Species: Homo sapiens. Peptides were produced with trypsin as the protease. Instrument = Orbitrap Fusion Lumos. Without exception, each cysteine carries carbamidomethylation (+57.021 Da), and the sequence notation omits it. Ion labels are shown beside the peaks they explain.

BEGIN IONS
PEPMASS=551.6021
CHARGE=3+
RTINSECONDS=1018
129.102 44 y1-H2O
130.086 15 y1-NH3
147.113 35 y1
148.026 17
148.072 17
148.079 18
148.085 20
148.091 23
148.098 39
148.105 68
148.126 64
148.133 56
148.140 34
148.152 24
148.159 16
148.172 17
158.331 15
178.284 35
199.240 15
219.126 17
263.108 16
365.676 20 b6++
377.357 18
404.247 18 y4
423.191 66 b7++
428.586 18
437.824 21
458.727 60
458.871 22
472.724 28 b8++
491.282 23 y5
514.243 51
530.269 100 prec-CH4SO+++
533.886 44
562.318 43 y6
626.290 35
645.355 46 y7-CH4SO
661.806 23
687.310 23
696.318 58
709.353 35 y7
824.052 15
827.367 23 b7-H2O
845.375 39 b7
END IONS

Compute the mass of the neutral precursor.
Multiplying (m/z − 1.00728) by 3 gives a neutral mass of 1651.784 Da.

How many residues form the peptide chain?
The peptide is 15 residues long.

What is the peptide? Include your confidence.
SNRKEDDVM[+15.9949]ASGTVK (very high, 99%)

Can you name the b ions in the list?
b6, b7 and b8.